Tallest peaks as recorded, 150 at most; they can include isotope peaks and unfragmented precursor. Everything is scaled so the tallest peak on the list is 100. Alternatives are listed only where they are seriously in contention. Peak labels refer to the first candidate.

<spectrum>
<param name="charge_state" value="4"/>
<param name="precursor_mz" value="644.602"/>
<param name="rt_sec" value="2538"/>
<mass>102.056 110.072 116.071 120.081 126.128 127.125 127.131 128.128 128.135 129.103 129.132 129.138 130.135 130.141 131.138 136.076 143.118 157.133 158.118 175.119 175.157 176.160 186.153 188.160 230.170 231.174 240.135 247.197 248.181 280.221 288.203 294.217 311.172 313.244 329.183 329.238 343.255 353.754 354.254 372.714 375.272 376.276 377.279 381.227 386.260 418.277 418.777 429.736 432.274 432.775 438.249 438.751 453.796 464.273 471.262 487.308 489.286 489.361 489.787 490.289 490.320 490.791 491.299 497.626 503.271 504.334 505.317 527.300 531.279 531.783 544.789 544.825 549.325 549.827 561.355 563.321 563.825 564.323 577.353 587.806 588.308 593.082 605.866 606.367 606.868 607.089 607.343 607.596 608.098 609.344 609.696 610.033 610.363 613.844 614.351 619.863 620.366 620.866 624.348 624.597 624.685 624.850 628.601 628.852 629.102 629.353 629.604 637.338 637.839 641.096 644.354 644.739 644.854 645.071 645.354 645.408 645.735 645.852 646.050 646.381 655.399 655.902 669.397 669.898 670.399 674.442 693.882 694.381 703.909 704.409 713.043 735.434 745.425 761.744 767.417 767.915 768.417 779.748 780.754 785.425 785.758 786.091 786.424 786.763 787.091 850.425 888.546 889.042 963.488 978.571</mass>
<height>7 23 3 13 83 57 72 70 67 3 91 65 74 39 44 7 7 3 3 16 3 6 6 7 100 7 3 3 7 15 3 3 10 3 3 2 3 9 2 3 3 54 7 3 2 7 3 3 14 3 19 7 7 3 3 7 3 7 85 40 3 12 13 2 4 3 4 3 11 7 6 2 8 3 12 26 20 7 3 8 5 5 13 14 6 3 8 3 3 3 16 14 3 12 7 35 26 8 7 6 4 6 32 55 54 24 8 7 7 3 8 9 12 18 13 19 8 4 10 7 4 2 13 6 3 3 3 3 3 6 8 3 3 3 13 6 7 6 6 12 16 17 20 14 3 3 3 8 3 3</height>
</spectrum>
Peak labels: 230.170 intact tag; 129.132 tag reporter; 489.787 b4++; 126.128 tag reporter; 130.135 tag reporter; 127.131 tag reporter; 128.128 tag reporter; 128.135 tag reporter; 129.138 tag reporter; 127.125 tag reporter; 628.852 precursor-CH4SO++++ isotope; 376.276 y1; 629.102 precursor-CH4SO++++ 2nd isotope; 131.138 tag reporter; 490.289 b4++ isotope; 130.141 tag reporter; 619.863 b6++; 628.601 precursor-CH4SO++++; 563.321 b5++; 620.366 b6++ isotope; 629.353 precursor-CH4SO++++ 3rd isotope; 563.825 b5++ isotope; 438.249 y5++; 432.274 b3++; 491.299 y2; 120.081 immonium F; 669.397 b7++; 490.791 b4++ 2nd isotope; 620.866 b6++ 2nd isotope; 438.751 y5++ isotope; 231.174 intact tag isotope; 564.323 b5++ 2nd isotope; 102.056 immonium E; 377.279 y1 isotope; 669.898 b7++ isotope; 432.775 b3++ isotope; 670.399 b7++ 2nd isotope; 703.909 b8-H2O++; 381.227 y4++; 372.714 y4-NH3++; 429.736 y5-NH3++; 294.217 b1++; 978.571 b4
Interpretation: [TMT6plex]-K[TMT6plex]FEDFLVSM[Oxidation]ENNRDK[TMT6plex]
Confidence: very strong
Mods: a TMT 6/10/11-plex tag on the N-terminus, a TMT 6/10/11-plex tag on K1, oxidation on M9 and a TMT 6/10/11-plex tag on K15
Chemical formula: C105[13C]12H186N25[15N]3O34S
Monoisotopic mass: 2574.3721 Da
Matched intensity: 66%
Bonds covered: 10 of 14
Taxon: Mus musculus
Residues the ladder does not order: F2-E3, S8-E10, N12-R13

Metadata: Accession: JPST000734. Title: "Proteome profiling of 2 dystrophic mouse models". This sample is of Mus musculus origin. Sample conditions: strain: C57BL/6 background; material: tibialis anterior muscle; health: mixed: healthy and Duchenne muscular dystrophy models; time: 16 weeks of age; multiplexed genotypes: wild type, mdx, mdx52 (3 mice each); fraction: IEF fraction 70. Proteins were subjected to digestion with trypsin. Precursors were fragmented using HCD; instrument: Q Exactive.